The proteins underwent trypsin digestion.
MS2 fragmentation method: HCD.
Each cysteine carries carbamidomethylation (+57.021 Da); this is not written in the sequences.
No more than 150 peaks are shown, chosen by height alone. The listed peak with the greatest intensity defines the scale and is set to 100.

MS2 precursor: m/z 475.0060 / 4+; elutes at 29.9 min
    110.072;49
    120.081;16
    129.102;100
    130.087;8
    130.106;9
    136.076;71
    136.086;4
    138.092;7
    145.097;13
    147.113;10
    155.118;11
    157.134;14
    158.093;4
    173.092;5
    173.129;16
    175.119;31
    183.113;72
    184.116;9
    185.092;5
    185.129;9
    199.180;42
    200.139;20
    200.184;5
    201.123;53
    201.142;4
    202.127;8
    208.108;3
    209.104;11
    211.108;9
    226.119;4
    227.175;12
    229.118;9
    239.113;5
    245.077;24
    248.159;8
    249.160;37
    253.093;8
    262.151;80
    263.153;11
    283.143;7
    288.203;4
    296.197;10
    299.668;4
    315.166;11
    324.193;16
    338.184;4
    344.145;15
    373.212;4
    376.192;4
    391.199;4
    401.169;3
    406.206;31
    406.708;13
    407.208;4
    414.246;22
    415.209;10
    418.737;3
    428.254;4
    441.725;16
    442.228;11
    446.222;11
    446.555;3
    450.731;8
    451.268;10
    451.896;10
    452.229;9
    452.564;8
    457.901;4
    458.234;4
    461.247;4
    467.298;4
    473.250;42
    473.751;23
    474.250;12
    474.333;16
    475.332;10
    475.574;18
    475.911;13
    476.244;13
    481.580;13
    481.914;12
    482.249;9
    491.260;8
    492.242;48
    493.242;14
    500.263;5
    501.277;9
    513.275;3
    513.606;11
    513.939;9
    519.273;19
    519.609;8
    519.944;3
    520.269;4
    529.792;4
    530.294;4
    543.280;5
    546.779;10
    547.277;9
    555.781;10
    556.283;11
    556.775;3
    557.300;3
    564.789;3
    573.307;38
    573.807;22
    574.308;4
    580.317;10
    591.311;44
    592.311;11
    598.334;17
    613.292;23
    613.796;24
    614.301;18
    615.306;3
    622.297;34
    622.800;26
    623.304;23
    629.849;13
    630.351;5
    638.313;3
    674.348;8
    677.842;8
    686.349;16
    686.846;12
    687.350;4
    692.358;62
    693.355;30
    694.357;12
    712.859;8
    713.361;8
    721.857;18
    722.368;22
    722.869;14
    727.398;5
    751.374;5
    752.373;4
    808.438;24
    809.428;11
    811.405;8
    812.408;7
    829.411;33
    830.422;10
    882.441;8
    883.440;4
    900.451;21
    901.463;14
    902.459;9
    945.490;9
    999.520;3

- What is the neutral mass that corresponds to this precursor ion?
  It comes to 1895.995 Da, via (m/z − 1.00728) × 4.

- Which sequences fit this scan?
  EVIIAKDEVAHTVTESR (prob. 99%)

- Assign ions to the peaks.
  y1+ 175.119; y2+ 262.151; y3+ 391.199; y4+ 492.242; y5+ 591.311; y6+ 692.358; y7+ 829.411; y7++ 415.209; y8+ 900.451; y8++ 450.731; y9+ 999.520; y9++ 500.263; y10++ 564.789; y11++ 622.297; y12++ 686.349; y12+++ 457.901; y13++ 721.857; y13+++ 481.580; y14+++ 519.273; b2+ 229.118; y1-NH3+ 158.093; y5-H2O+ 573.307; y6-H2O+ 674.348; y7-H2O+ 811.405; y7-H2O++ 406.206; y8-H2O+ 882.441; y8-H2O++ 441.725; y9-H2O++ 491.260; y10-H2O++ 555.781; y11-H2O++ 613.292; y12-NH3++ 677.842; y13-H2O++ 712.859; y13-NH3++ 713.361; b2-H2O+ 211.108; b3-H2O+ 324.193; b15-H2O++ 809.428; a2+ 201.123; int IA-CO 157.134; int IA 185.129; int II-CO 199.180; int AK 200.139; int AH 209.104; int II 227.175; int HT 239.113; int DE 245.077; int AKD 315.166; int HTV 338.184; int DEV 344.145; int IAKD 428.254; imm. H 110.072; int II-CO isotope 200.184; int AK isotope 201.142; a2+ isotope 202.127; y2+ isotope 263.153; y7-H2O++ isotope 406.708; y7-H2O++ 2nd isotope 407.208; y8-H2O++ isotope 442.228; y12+++ isotope 458.234; y13+++ isotope 481.914; y13+++ 2nd isotope 482.249; y4+ isotope 493.242; y14+++ isotope 519.609; y14+++ 2nd isotope 519.944; y10-H2O++ isotope 556.283; y5-H2O+ isotope 574.308; y5+ isotope 592.311; y11-H2O++ isotope 613.796; y11-H2O++ 2nd isotope 614.301; y11++ isotope 622.800; y11++ 2nd isotope 623.304; y12++ isotope 686.846; y12++ 2nd isotope 687.350; y6+ isotope 693.355; y6+ 2nd isotope 694.357; y7-H2O+ isotope 812.408; y8-H2O+ isotope 883.440; y8+ isotope 901.463; y8+ 2nd isotope 902.459

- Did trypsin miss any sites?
  The number of missed sites is 1: after K6.